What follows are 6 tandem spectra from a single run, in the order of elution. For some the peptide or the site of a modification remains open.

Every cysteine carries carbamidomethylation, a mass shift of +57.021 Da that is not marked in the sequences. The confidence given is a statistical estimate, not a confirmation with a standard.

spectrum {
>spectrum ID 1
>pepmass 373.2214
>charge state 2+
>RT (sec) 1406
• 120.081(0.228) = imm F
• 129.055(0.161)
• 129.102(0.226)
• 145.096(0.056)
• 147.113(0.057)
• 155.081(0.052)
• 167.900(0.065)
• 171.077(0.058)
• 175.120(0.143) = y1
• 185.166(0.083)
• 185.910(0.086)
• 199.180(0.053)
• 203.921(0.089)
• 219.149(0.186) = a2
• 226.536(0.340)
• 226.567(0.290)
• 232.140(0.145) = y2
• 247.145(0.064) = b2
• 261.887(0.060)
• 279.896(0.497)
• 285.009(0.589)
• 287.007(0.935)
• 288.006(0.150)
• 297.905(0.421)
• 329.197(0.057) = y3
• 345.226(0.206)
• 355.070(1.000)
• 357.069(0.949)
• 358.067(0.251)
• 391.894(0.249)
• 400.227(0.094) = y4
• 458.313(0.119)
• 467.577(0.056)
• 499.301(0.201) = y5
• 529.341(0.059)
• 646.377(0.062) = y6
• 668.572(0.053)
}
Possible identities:
- VFVAPGR (0.90)
Calculated mass: 744.4283 Da
Backbone bonds with an ion: 6 of 6
Source protein: histidinol-phosphate transaminase (FOMPIDRAFT_1031985, S8F700)

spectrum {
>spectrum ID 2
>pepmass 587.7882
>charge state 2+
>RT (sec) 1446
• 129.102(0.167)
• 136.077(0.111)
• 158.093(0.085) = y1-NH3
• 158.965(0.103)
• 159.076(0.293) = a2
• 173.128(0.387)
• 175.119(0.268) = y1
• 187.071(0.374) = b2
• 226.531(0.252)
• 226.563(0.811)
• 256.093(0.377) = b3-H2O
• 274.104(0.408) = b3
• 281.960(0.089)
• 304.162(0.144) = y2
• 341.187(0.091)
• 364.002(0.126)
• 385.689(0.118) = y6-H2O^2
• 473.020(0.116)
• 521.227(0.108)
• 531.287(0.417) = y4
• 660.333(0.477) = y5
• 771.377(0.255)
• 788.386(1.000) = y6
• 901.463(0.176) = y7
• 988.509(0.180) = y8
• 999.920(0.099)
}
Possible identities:
- DASIQEVQER (0.99)
Calculated mass: 1173.5626 Da
Backbone bonds with an ion: 7 of 9
Source protein: Uncharacterized protein (FOMPIDRAFT_1026639, S8DJP9)

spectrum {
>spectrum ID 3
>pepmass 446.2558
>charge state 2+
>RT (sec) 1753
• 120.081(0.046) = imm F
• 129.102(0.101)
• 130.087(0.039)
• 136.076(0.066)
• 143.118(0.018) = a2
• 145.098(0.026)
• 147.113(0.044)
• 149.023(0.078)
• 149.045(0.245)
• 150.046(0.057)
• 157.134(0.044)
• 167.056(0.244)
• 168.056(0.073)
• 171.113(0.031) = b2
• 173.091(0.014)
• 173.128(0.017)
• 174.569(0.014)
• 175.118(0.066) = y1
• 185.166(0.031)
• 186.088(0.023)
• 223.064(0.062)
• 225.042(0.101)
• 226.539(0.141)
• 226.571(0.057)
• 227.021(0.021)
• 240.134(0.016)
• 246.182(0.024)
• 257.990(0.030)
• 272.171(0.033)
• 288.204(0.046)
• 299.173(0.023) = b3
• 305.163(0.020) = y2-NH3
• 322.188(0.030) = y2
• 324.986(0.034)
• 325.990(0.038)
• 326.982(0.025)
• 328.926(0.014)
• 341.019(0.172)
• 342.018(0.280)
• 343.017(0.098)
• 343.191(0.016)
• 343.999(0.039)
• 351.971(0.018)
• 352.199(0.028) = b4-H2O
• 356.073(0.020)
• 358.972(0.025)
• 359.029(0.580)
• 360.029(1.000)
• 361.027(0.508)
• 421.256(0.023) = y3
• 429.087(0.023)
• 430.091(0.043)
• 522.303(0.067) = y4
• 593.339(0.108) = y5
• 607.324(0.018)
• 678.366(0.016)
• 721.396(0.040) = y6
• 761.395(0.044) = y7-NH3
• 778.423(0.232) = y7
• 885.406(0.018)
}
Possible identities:
- IGQATVFR (0.90)
Calculated mass: 890.4974 Da
Backbone bonds with an ion: 7 of 7
Source protein: DUF1479-domain-containing protein (FOMPIDRAFT_1027188, S8ERG6)

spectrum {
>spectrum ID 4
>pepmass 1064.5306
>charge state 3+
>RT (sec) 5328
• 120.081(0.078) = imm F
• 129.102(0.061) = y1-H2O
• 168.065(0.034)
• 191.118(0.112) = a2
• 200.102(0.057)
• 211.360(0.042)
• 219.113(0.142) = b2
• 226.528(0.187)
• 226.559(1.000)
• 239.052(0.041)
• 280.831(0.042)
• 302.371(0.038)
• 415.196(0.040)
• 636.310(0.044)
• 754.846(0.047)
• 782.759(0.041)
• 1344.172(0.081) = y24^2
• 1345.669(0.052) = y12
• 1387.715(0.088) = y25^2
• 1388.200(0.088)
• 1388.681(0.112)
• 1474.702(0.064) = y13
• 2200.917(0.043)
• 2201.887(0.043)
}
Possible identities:
- AFAQSGCTQLAILDLKEEEAQEAAEELVK (0.60)

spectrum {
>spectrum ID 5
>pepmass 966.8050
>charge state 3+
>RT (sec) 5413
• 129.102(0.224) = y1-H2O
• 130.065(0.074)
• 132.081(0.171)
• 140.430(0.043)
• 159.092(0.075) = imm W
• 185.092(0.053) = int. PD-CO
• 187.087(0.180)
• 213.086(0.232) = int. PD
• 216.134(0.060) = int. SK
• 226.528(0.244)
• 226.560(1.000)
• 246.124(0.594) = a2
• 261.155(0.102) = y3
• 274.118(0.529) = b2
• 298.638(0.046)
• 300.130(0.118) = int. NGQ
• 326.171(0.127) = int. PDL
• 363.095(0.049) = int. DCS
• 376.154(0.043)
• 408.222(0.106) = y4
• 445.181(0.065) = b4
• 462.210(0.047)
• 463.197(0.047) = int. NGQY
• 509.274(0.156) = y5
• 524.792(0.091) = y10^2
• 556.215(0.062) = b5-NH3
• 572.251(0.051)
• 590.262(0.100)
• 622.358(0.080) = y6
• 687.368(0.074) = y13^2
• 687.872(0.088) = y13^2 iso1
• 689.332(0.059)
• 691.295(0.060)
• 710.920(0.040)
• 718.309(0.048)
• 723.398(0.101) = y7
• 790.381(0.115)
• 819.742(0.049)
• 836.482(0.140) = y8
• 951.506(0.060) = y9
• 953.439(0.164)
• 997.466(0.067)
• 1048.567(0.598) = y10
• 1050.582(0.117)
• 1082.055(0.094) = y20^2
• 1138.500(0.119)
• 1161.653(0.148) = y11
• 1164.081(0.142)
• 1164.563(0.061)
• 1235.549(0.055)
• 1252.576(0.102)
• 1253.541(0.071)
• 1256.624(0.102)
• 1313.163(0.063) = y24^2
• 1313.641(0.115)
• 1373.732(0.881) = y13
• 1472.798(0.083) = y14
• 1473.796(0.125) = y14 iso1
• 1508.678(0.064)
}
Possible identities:
- SWNGQYTVDCSKVPDLPDLTLTFGGK (0.99)
Calculated mass: 2897.3906 Da
Backbone bonds with an ion: 14 of 25
Source protein: Peptidase A1 domain-containing protein (FOMPIDRAFT_1022337, S8EKF6)

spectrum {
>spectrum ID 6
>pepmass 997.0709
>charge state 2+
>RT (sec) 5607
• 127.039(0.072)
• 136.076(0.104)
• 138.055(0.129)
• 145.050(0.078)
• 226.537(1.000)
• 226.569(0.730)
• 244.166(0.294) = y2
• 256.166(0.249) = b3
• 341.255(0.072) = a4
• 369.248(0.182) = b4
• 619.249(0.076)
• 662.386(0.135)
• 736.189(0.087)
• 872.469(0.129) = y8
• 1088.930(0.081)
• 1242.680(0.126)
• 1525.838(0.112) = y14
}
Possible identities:
- VGVIVNGLIQQSIEEAVPK (0.90)
Calculated mass: 1992.1255 Da
Backbone bonds with an ion: 5 of 18
Source protein: Heme peroxidase (FOMPIDRAFT_1052690, S8DVE2)

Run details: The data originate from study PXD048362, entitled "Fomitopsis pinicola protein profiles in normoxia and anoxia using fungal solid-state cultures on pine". Organism of origin: Fomitopsis pinicola. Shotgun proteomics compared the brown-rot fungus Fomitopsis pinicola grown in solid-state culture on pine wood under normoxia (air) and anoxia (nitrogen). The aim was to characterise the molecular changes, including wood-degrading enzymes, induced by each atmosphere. Peptides were generated by digestion with trypsin. Tandem mass spectra were obtained on Orbitrap Exploris 480.